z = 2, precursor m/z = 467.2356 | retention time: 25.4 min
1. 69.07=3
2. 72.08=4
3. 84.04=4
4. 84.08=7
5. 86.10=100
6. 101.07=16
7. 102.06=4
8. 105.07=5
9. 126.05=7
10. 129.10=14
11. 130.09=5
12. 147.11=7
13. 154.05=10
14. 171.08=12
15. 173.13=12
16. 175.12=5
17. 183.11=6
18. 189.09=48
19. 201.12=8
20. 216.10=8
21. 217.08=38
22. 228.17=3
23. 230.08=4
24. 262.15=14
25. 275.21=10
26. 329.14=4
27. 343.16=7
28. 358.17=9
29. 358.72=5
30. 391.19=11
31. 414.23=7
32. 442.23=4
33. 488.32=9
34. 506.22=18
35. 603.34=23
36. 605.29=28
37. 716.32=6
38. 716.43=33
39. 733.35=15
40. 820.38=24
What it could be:
* ISQVDESR [0.99]
Modified residues: none | Formula: C37H64N12O16 | Monoisotopic mass: 932.4563 Da | Error: +0.3 ppm | Share of listed intensity explained: 69% | Backbone bonds with an ion: 7 of 7 | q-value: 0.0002 | Protein match: Farnesyl pyrophosphate synthase (ERG20, P08524) | Species: Saccharomyces cerevisiae | Precursor neutral mass: 932.457 Da
Fragment matches: 175.12 y1 +R, 262.15 y2 +S, 391.19 y3 +E, 506.22 y4 +D, 605.29 y5 +V, 733.35 y6 +Q, 820.38 y7 +S, 201.12 b2 +IS, 716.32 y6-NH3, 358.17 y6-H2O 2+, 183.11 b2-H2O, 173.13 a2, 189.09 int. ES-CO, 216.10 int. SQ, 217.08 int. ES, 343.16 int. QVD, 72.08 immonium V, 84.04 immonium E-H2O, 86.10 immonium L/I, 101.07 immonium Q, 102.06 immonium E

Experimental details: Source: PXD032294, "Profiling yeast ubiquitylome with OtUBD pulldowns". Sample source (organism): Saccharomyces cerevisiae. Conditions of this sample: material: whole cell lysate, affinity pulldown eluate; medium: YPD; time: mid-exponential phase. Protein cleavage by trypsin. Instrument used: Q Exactive.